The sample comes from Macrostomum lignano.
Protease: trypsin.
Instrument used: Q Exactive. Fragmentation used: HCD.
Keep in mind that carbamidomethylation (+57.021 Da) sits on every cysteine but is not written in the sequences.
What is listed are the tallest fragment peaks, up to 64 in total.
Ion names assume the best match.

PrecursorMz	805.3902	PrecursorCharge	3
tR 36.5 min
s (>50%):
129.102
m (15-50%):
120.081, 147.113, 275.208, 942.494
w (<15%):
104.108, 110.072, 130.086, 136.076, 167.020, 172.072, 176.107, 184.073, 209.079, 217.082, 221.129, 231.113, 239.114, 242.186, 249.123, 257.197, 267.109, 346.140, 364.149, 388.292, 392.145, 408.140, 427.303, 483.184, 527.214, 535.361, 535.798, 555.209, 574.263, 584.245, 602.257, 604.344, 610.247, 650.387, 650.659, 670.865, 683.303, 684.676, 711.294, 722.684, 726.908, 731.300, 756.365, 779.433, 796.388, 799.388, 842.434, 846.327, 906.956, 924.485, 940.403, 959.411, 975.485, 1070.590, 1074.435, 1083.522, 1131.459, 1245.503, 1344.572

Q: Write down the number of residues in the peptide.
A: Residue count: 20.

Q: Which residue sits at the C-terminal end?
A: K = lysine.

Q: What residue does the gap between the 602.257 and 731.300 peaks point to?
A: Spacing 129.043 -> glutamate (E), residue mass 129.043.

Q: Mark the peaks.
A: y1 +K = 147.113, y2 +K = 275.208, y3 +I = 388.292, y4 +F = 535.361, y5 +D = 650.387, y6 +E = 779.433, y7 +Y = 942.494, y8 +K = 1070.590, y8^2 = 535.798, y11^2 +GNV = 670.865, y14^2 +DLD = 842.434, y15^2 +E = 906.956, y16^2 +H = 975.485, y18^2 +DT = 1083.522, y18^3 = 722.684, y19^3 +T = 756.365, b2 +FT = 249.123, b3 +D = 364.149, b5 +TH = 602.257, b6 +E = 731.300, b7 +D = 846.327, b8 +L = 959.411, b9 +D = 1074.435, b10 +G = 1131.459, b11 +N = 1245.503, b12 +V = 1344.572, b16^2 = 940.403, y1-H2O = 129.102, y1-NH3 = 130.086, y2-H2O = 257.197, y7-H2O = 924.485, b2-H2O = 231.113, b3-H2O = 346.140, b5-H2O = 584.245, a2 = 221.129, a5 = 574.263, precursor-H2O^3 = 799.388, internal-GN = 172.072, internal-TD = 217.082, internal-TH = 239.114, internal-IK = 242.186, internal-HE = 267.109, internal-EDF = 392.145, internal-YED = 408.140, internal-DTHE = 483.184, internal-YEDF = 555.209, imm(H) = 110.072, imm(F) = 120.081, imm(Y) = 136.076

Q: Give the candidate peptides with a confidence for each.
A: FTDTHEDLDGNVKYEDFIKK
Match confidence: 0.99